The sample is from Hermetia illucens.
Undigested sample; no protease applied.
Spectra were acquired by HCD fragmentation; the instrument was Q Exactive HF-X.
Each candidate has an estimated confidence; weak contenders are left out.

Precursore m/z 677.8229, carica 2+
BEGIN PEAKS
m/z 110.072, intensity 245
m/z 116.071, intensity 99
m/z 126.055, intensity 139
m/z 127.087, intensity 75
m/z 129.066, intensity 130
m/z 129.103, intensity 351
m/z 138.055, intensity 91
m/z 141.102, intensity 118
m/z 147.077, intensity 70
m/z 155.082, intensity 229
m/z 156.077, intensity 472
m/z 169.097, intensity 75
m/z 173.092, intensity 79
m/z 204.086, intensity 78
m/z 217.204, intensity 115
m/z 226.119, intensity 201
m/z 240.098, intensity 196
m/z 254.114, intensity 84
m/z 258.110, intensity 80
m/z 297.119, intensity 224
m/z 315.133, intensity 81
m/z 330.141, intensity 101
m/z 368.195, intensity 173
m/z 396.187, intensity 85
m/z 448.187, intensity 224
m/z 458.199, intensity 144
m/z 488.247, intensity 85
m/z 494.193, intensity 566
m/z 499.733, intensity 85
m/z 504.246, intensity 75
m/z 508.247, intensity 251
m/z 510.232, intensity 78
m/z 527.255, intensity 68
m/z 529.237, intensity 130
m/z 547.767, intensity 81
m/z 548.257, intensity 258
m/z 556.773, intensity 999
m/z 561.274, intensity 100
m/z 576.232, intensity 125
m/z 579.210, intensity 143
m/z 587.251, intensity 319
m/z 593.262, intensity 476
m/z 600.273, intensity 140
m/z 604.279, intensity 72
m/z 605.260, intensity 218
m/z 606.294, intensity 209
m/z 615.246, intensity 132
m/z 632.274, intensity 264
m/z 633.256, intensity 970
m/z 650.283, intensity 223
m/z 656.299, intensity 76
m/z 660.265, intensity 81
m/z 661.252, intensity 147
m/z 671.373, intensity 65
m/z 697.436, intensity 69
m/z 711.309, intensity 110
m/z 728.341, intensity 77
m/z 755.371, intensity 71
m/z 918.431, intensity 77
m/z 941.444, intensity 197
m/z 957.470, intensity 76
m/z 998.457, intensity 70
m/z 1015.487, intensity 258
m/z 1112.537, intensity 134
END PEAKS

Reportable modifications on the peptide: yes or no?
None to report.

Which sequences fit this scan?
EQGVGGVQAAGASSH (confidence 99%)

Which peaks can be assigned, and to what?
110.072,imm. H
156.077,y1
240.098,b2-H2O
258.110,b2
297.119,b3-H2O
315.133,b3
330.141,y3
396.187,b4-H2O
458.199,y5
510.232,b6-H2O
529.237,y6
600.273,y7
711.309,y8-NH3
728.341,y8
755.371,b8
941.444,y11
1112.537,b13

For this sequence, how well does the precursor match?
Calculated m/z: 677.8209; error: +2.9 ppm.

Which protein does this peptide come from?
Uncharacterized protein (HERILL_LOCUS5467, A0A7R8ULW8), residues 52 to 66.

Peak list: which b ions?
b2, b3, b8 and b13.

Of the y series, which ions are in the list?
y1, y3, y5, y6, y7, y8 and y11.